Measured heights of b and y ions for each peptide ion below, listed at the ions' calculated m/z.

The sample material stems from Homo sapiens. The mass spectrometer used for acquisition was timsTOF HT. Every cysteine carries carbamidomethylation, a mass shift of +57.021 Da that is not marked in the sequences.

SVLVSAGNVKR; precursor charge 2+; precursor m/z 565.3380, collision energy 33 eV
300.192[100] "b3"
399.260[26] "b4"
486.292[28] "b5"
573.347[21] "y5"
644.384[61] "y6"
731.416[66] "y7"
830.484[34] "y8"
943.568[26] "y9"

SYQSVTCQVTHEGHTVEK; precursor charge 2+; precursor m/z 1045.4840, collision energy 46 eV
466.193[100] "b4"
476.271[58] "y4"
666.309[62] "b6"
670.352[30] "y6"
936.453[34] "y8"
1037.501[36] "y9"
1136.569[33] "y10"

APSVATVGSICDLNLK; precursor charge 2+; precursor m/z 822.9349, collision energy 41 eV
256.129[13] "b3"
355.198[55] "b4"
426.235[35] "b5"
527.282[36] "b6"
602.351[39] "y5"
626.351[35] "b7"
762.381[46] "y6"
770.404[35] "b9"
875.466[28] "y7"
962.498[67] "y8"
1019.519[100] "y9"
1118.587[20] "y10"
1158.546[28] "b12"
1219.635[32] "y11"
1290.672[43] "y12"
1476.773[16] "y14"

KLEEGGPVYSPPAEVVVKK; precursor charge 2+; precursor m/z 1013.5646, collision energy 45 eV
275.208[100] "y2"
557.293[65] "b5"
614.314[37] "b6"
810.436[36] "b8"
966.598[35] "y9"
973.499[87] "b9"
1060.531[43] "b10"
1412.815[78] "y13"

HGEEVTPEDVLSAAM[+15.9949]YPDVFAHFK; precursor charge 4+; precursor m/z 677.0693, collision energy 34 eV
327.148[95] "b6 2+"
431.240[35] "y3"
453.173[92] "b4"
480.751[100] "y8 2+"
502.277[31] "y4"
552.241[42] "b5"
649.346[71] "y5"
653.289[45] "b6"
671.318[49] "y11 2+"
706.837[83] "y12 2+"
748.414[36] "y6"
750.353[66] "y13 2+"
806.895[78] "y14 2+"
879.384[49] "b8"
960.494[45] "y8"
978.464[52] "y17 2+"
994.411[91] "b9"
1093.480[45] "b10"
1123.557[77] "y9"
1270.593[63] "y10"

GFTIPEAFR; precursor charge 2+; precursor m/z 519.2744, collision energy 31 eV
306.145[36] "b3"
393.224[40] "y3"
522.267[52] "y4"
619.320[100] "y5"
732.404[23] "y6"
833.452[21] "y7"

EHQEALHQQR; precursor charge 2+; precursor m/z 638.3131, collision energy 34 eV
303.178[100] "y2"
431.236[39] "y3"
568.295[32] "y4"
681.379[47] "y5"
752.416[35] "y6"
845.390[18] "b7"
881.459[17] "y7"
1009.517[57] "y8"

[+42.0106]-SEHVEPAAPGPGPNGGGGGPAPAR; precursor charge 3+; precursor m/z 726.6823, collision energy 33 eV
343.209[5] "y3"
396.151[10] "b3"
398.707[28] "y10 2+"
432.198[16] "b8 2+"
495.220[20] "b4"
504.254[14] "y12 2+"
509.235[32] "b10 2+"
511.299[14] "y5"
568.320[9] "y6"
581.292[74] "y14 2+"
609.802[13] "y15 2+"
624.262[14] "b5"
625.342[13] "y7"
658.329[100] "y16 2+"
682.363[22] "y8"
693.847[49] "y17 2+"
720.331[29] "b15 2+"
729.366[22] "y18 2+"
739.385[22] "y9"
777.892[69] "y19 2+"
792.352[7] "b7"
796.406[15] "y10"
863.389[28] "b8"
910.449[8] "y11"
1007.502[16] "y12"
1017.464[14] "b10"
1064.523[15] "y13"
1161.576[10] "y14"
1171.538[7] "b12"
1218.597[8] "y15"

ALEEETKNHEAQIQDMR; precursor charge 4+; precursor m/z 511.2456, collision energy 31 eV
306.159[90] "y2"
421.186[98] "y3"
443.214[46] "b4"
526.754[73] "b9 2+"
549.245[70] "y4"
591.275[100] "b10 2+"
621.288[99] "y10 2+"
626.794[58] "b11 2+"
662.329[31] "y5"
690.823[94] "b12 2+"
790.388[71] "y6"
800.381[47] "y13 2+"
861.425[72] "y7"
864.902[47] "y14 2+"
915.442[74] "b8"
990.467[56] "y8"
1127.526[42] "y9"
1181.543[68] "b10"

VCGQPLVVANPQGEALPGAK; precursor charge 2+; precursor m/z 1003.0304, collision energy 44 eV
372.224[91] "y4"
445.186[100] "b4"
542.239[53] "b5"
754.392[42] "b7"
967.521[53] "y10"
1038.540[45] "b10"
1152.601[31] "y12"
1251.669[80] "y13"